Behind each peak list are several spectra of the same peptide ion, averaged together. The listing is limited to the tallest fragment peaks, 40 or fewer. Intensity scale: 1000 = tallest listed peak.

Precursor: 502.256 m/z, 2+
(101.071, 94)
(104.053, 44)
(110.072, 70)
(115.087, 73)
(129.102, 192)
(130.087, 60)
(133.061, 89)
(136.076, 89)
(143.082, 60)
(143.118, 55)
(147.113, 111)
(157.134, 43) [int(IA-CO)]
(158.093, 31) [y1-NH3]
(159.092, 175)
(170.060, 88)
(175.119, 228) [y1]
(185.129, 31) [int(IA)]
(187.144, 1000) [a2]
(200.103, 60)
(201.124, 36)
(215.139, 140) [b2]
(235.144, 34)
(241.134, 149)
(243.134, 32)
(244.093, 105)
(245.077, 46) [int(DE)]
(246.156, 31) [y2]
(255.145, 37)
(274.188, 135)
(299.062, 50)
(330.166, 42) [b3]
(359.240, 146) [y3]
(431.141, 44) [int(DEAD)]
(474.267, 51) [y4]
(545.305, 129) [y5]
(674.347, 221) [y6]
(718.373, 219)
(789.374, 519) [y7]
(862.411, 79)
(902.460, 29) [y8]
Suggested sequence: TLDEADIAR (prob. 99%)
Modifications: none; Molecular formula: C41H70N12O17; Share of listed intensity explained: 56%; Bonds covered: 8 of 8; Source protein: 2-iminoacetate synthase (thiH, P30140)

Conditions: The sample was prepared from Escherichia coli. MS/MS fragmentation: HCD.